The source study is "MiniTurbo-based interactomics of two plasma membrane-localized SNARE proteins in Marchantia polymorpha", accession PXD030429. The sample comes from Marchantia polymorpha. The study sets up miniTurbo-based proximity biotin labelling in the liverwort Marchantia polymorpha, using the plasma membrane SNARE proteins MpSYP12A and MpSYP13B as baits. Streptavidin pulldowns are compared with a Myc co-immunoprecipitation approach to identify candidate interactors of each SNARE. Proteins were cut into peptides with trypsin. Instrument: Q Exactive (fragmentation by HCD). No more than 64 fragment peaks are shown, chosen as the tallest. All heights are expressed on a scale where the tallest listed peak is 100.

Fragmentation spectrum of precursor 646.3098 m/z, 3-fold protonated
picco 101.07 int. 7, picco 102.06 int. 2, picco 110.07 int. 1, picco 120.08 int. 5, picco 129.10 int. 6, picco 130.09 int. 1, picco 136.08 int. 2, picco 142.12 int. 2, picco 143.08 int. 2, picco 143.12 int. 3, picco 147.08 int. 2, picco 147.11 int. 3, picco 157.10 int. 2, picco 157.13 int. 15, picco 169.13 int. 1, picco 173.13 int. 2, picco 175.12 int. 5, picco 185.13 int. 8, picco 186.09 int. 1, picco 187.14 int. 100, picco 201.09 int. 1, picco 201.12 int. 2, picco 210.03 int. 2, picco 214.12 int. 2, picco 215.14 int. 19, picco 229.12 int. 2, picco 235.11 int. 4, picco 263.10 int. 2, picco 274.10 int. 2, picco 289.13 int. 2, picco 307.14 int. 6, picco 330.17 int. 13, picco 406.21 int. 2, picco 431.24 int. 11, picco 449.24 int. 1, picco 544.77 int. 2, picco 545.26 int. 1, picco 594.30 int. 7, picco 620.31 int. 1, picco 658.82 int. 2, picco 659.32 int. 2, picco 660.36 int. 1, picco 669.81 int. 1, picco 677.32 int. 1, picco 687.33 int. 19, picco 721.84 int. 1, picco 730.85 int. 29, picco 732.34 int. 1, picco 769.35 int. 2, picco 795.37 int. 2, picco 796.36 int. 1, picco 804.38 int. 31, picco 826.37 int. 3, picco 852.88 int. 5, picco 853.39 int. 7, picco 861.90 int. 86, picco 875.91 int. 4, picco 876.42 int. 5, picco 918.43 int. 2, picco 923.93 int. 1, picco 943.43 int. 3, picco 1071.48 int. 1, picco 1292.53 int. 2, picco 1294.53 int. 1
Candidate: TIDFSGEVQGSGGRDQQR
Assignment confidence: secure
Mods: none; Precursor error: +2.1 ppm; Bond coverage: 10 of 17; Protein: Protein MULTIPLE CHLOROPLAST DIVISION SITE 1 (AXG93_3242s1170, A0A176WJG0); Protein positions: 437-454; Observed mass: 1935.908 Da; Residues the ladder does not order: Q9-D15
Annotation: 101.07 immonium Q | 102.06 immonium E | 120.08 immonium F | 175.12 y1 | 187.14 a2 | 201.12 internal-ID-CO | 215.14 b2 | 229.12 internal-ID | 235.11 internal-FS | 263.10 internal-DF | 274.10 internal-SGE | 330.17 b3 | 431.24 y3 | 544.77 y10++ | 594.30 y11++ | 658.82 y12++ | 659.32 y12++ isotope | 687.33 y13++ | 721.84 y14-H2O++ | 730.85 y14++ | 795.37 y15-H2O++ | 804.38 y15++ | 852.88 y16-H2O++ | 861.90 y16++ | 918.43 y17++